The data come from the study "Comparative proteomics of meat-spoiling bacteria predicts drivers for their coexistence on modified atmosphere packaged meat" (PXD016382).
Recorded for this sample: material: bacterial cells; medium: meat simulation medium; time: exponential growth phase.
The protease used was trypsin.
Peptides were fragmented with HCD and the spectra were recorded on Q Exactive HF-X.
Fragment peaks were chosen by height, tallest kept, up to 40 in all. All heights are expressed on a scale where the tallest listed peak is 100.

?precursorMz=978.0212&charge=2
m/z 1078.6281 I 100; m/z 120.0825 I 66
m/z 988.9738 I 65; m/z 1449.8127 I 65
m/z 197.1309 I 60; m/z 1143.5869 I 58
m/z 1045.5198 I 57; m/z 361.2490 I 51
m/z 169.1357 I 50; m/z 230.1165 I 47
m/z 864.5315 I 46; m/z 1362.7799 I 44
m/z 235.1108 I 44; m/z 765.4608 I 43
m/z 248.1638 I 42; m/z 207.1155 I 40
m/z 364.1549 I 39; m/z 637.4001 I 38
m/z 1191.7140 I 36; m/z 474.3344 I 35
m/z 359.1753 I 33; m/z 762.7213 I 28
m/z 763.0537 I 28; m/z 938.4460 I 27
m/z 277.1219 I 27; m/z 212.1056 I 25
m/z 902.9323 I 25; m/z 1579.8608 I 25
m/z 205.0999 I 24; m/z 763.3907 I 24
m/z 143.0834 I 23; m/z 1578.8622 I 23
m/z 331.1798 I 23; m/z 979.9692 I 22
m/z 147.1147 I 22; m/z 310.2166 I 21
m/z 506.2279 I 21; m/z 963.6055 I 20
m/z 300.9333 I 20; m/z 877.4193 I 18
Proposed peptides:
* AASFESGNIDVVQYLLTK [99%]
Monoisotopic mass: 1954.0048 Da
Error: +11.8 ppm
Share of listed intensity explained: 65%
Observed mass: 1954.028 Da
Cleavage: one end was not made by the enzyme
Order taken from the database: G7-N8
Fragment matches: 120.0825 Imm-F; 143.0834 b2; 147.1147 y1; 207.1155 int SF-CO; 212.1056 b3-H2O; 230.1165 b3; 235.1108 int SF; 248.1638 y2; 277.1219 int FE; 359.1753 b4-H2O; 361.2490 y3; 364.1549 int SFE; 474.3344 y4; 506.2279 b5; 637.4001 y5; 765.4608 y6; 864.5315 y7; 877.4193 b9; 963.6055 y8; 1078.6281 y9; 1191.7140 y10; 1362.7799 y12; 1449.8127 y13; 1578.8622 y14; 1579.8608 y14+i